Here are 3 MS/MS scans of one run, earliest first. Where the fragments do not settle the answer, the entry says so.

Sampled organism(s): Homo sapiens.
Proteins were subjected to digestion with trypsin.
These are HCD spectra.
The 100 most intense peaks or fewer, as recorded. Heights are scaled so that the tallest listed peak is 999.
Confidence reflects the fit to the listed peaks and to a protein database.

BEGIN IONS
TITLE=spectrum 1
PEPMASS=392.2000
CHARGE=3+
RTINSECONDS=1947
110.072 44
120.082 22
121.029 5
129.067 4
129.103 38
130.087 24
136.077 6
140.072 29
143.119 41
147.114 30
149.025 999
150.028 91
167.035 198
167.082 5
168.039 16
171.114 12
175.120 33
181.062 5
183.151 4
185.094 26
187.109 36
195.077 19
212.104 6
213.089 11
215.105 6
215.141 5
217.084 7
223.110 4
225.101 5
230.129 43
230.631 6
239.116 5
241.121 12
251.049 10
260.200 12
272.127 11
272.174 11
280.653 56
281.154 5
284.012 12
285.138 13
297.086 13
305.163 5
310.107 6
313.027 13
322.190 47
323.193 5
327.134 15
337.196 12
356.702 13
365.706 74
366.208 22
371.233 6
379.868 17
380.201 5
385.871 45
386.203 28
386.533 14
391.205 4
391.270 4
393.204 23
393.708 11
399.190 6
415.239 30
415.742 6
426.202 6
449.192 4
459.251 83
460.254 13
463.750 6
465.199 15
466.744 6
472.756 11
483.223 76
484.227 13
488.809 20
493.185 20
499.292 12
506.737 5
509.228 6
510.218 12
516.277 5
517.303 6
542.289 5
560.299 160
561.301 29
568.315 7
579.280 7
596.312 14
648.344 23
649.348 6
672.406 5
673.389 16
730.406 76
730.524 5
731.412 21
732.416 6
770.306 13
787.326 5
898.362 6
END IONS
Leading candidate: QTDVGITHFR picked at isotope +1 [more likely than not, 80%]; or Q[Deamidated]TDVGITHFR [less likely, 10%]
A deamidated peptide is hard to tell from a heavier isotope of the unmodified one.
Ions assigned for the first candidate: 560.299 y4, 459.251 y3, 730.406 y6, 483.223 b5-18, 365.706 y6^2, 280.653 y4^2, 322.190 y2, 385.871 precursor-18^3, 110.072 H immonium, 230.129 y3^2, 175.120 y1, 415.239 y7^2, 561.301 y4+i, 386.203 precursor-18^3+i, 366.208 y6^2+i, 120.082 F immonium, 731.412 y6+i, 673.389 y5, 327.134 b3-18, 596.312 b6-18, 484.227 b5-18+i, 356.702 y6-18^2, 460.254 y3+i, 337.196 y5^2, 272.127 internal-DVG, 213.089 b2-17, 472.756 y8^2, 230.631 y3^2+i, 212.104 b2-18, 371.233 internal-VGIT, 415.742 y7^2+i, 426.202 b4-18, 463.750 y8-18^2, 732.416 y6+2i, 281.154 y4^2+i, 323.193 y2+i, 542.289 y4-18, 305.163 y2-17

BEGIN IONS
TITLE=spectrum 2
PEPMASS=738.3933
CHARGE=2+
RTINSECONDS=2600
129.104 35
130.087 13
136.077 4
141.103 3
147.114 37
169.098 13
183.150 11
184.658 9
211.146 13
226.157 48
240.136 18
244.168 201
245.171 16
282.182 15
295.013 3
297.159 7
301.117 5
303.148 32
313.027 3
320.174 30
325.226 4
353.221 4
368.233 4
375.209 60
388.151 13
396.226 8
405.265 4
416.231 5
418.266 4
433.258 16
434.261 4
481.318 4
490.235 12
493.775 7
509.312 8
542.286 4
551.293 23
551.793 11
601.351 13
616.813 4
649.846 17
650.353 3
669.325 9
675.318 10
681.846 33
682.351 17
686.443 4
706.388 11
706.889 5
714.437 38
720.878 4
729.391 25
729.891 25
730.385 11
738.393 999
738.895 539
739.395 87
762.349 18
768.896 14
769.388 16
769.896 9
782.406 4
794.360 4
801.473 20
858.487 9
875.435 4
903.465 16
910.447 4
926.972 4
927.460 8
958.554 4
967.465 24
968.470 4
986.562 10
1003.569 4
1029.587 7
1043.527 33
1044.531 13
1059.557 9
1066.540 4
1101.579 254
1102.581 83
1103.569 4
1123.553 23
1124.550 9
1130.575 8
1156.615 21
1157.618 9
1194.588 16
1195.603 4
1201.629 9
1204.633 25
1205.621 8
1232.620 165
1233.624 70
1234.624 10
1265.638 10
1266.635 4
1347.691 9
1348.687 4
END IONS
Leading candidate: YRLPALSGQDMPK [almost certain, 99%]
Ions assigned: 738.393 precursor^2, 738.895 precursor^2+i, 1101.579 b10, 244.168 y2, 1232.620 b11, 739.395 precursor^2+2i, 1102.581 b10+i, 1233.624 b11+i, 375.209 y3, 226.157 y2-18, 714.437 b6, 147.114 y1, 129.104 y1-18, 1043.527 y10, 303.148 b2-17, 320.174 b2, 729.891 precursor-18^2+i, 729.391 precursor-18^2, 551.293 b10^2, 1156.615 y11, 801.473 b7, 762.349 y7, 433.258 b3, 245.171 y2+i, 282.182 internal-LPA, 388.151 internal-SGQD, 1044.531 y10+i, 130.087 y1-17, 169.098 internal-PA, 601.351 b5, 211.146 internal-LP, 490.235 y4, 551.793 b10^2+i, 183.150 internal-LP-28, 675.318 y6, 1234.624 b11+2i, 1157.618 y11+i, 858.487 b8, 493.775 b9^2, 416.231 b3-17, 301.117 internal-GQD, 875.435 y8, 616.813 b11^2, 434.261 b3+i, 405.265 a3, 136.077 Y immonium, 686.443 a6, 542.286 b10-18^2, 141.103 internal-PA-28

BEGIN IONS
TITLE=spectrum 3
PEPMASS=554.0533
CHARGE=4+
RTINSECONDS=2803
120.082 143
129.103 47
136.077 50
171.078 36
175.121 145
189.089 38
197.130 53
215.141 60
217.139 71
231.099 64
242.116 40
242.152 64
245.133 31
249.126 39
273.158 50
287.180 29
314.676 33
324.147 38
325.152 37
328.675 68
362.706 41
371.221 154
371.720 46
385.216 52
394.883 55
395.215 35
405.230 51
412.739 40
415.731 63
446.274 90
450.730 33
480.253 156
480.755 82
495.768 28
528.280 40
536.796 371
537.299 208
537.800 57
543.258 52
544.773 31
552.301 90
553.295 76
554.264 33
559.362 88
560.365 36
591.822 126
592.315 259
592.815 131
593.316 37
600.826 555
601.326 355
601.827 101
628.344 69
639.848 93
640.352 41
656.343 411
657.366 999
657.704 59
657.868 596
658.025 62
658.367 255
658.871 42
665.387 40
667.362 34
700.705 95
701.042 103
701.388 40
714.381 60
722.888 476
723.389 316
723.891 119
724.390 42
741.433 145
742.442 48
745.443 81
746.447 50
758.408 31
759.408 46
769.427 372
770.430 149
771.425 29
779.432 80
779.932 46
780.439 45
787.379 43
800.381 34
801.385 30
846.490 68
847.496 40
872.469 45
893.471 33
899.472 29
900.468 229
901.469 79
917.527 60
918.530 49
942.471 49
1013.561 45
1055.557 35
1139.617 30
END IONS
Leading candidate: LEREQIMLQIEQERLER [almost certain, 99%]
Ions assigned: 657.366 y10^2, 657.868 y10^2+i, 600.826 y9^2, 722.888 y11^2, 656.343 b5, 769.427 b6, 536.796 y8^2, 601.326 y9^2+i, 723.389 y11^2+i, 592.315 y9-17^2, 658.367 y10^2+2i, 900.468 b7, 537.299 y8^2+i, 480.253 y7^2, 770.430 b6+i, 175.121 y1, 741.433 a6, 592.815 y9-17^2+i, 591.822 y9-18^2, 723.891 y11^2+2i, 701.042 y16^3+i, 601.827 y9^2+2i, 700.705 y16^3, 480.755 y7^2+i, 779.432 y12^2, 901.469 b7+i, 217.139 internal-IM-28, 628.344 a5, 328.675 b5^2, 242.152 internal-QI, 415.731 y6^2, 714.381 y11-17^2, 215.141 a2, 537.800 y8^2+2i, 385.216 b6^2, 543.258 internal-EREQ, 942.471 y7-17, 742.442 a6+i, 779.932 y12^2+i, 872.469 a7, 1013.561 b8, 780.439 y12^2+2i, 658.871 y10^2+3i, 724.390 y11^2+3i, 528.280 b4, 593.316 y9-17^2+2i, 1055.557 y8-17, 245.133 internal-IM, 899.472 y14-17^2, 287.180 y4^2